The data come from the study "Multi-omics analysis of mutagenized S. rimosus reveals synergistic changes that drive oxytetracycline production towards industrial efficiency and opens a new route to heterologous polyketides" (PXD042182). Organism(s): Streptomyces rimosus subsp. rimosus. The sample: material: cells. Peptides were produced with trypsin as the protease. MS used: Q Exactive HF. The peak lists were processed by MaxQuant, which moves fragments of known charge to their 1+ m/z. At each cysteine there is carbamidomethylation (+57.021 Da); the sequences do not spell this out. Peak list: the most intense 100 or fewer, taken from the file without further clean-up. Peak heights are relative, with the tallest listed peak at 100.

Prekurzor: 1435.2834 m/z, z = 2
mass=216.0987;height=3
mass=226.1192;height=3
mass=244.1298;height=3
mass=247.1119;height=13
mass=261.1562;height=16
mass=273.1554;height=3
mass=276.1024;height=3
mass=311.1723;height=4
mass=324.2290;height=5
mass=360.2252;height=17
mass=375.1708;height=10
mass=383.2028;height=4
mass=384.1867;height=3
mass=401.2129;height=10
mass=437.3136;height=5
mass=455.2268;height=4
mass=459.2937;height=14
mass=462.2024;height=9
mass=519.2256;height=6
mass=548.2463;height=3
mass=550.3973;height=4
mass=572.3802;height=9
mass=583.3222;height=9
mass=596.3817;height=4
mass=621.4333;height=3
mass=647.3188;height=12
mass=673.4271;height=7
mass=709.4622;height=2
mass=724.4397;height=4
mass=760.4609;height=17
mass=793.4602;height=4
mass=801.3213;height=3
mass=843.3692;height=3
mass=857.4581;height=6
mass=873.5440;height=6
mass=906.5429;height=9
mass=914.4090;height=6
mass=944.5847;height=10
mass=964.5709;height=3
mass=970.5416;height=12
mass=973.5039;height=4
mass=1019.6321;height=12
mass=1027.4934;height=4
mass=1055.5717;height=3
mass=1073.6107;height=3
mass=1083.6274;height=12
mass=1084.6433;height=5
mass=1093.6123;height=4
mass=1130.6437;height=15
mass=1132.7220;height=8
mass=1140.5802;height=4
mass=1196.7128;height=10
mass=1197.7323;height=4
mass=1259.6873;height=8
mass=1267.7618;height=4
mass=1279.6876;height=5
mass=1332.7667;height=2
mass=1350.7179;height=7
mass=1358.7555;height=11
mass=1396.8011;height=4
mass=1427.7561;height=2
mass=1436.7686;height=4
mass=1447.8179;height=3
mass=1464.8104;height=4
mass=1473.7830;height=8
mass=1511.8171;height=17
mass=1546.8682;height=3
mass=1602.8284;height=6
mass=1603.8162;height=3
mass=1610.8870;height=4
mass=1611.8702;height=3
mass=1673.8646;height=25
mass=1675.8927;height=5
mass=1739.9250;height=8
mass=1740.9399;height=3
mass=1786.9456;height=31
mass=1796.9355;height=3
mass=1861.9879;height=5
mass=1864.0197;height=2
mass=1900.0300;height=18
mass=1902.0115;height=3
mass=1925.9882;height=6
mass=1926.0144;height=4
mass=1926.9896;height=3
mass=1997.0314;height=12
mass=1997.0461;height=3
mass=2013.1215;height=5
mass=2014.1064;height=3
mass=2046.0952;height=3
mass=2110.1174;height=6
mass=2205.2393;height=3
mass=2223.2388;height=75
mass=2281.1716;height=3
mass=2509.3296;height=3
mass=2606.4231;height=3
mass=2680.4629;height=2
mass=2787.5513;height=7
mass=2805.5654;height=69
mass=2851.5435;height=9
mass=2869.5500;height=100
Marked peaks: 2869.5500 precursor | 2223.2388 y21 | 1786.9456 y17 | 1673.8646 y16 | 1900.0300 y18 | 360.2252 y3 | 1511.8171 b14 | 760.4609 y7 | 261.1562 y2 | 1130.6437 y11 | 459.2937 y4 | 247.1119 b2 | 970.5416 b9 | 1083.6274 b10 | 1997.0314 b19 | 647.3188 b6 | 1019.6321 b10-CH4SO | 1358.7555 y13 | 375.1708 b3 | 1196.7128 b11 | 401.2129 int. QSGK | 944.5847 y9 | 583.3222 b6-CH4SO | 906.5429 b9-CH4SO | 462.2024 b4 | 572.3802 y5 | 1259.6873 y12 | 1739.9250 b16 | 1473.7830 y14 | 673.4271 y6 | 857.4581 b8 | 873.5440 y8 | 1602.8284 y15 | 2110.1174 b20 | 519.2256 b5 | 1925.9882 b18 | 2013.1215 y19 | 437.3136 int. PLLI | 1861.9879 b18-CH4SO | 324.2290 int. PLL | 1610.8870 b15 | 550.3973 int. PLLII | 793.4602 b8-CH4SO | 1396.8011 b13 | 455.2268 b5-CH4SO | 311.1723 b3-CH4SO | 244.1298 y2-NH3 | 216.0987 int. QS | 1740.9399 b16 iso1 | 621.4333 int. PLLIIA | 2205.2393 y21-H2O | 276.1024 int. M(ox)Q | 1447.8179 b14-CH4SO | 2281.1716 b22-NH3 | 273.1554 int. SGK | 2606.4231 y25-NH3 | 1796.9355 b17 | 1926.9896 b18 iso1
Best candidate: VM(ox)QSGKPLLIIAEDVEGEALSTLVVNK (confidence 99%)
Modified residues: oxidation on M2 | Molecular formula: C126H217N31O42S | Error: +0.2 ppm | Cleavages seen: 23 of 26 | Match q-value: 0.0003 | Precursor neutral mass: 2868.552 Da